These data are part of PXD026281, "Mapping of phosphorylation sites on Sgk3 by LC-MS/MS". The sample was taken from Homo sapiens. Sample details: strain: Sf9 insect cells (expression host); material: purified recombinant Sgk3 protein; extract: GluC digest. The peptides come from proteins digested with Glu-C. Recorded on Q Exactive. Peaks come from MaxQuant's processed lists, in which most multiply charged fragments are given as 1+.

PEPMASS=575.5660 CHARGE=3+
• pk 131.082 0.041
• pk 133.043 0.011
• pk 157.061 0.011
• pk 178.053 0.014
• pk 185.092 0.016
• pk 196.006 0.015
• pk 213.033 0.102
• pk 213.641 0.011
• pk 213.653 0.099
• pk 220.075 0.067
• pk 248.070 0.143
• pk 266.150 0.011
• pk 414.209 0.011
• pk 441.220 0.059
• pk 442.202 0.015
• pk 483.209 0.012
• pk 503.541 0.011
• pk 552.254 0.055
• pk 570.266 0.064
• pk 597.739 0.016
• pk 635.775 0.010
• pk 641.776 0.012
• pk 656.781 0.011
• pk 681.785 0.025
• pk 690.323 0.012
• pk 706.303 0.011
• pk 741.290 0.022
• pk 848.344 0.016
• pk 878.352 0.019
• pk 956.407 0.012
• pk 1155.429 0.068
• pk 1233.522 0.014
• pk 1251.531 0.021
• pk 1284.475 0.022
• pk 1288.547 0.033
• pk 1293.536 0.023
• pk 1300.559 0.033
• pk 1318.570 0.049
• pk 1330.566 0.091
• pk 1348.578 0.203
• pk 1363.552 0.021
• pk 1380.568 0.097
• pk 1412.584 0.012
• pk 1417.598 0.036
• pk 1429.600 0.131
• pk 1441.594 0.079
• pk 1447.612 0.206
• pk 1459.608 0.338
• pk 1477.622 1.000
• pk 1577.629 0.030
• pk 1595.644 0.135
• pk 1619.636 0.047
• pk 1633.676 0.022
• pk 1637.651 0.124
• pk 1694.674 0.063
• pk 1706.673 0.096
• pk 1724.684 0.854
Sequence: SC[+57.0215]PSVSIPSSDEHRE + a calcium ion in place of two protons (+37.947 Da) (site open) - 90%
From protein: Serine/threonine-protein kinase Sgk3 (SGK3, Q96BR1); Location: 12-26; Protein's organism: Homo sapiens
Identified fragments: imm. C(cam) (133.043); PS internal (185.092); a2 (220.075); b2 (248.070); y3 (441.220); y4-H2O (552.254); y4 (570.266); y10(2+) (597.739); y12-H2O(2+) (681.785); b11 (1155.429); b12 (1284.475); y11 (1293.536); y12-NH3 (1363.552); y12 (1380.568); y13-H2O (1459.608); y13 (1477.622); b14 (1577.629); y14-H2O (1619.636); y14 (1637.651); precursor (1724.684)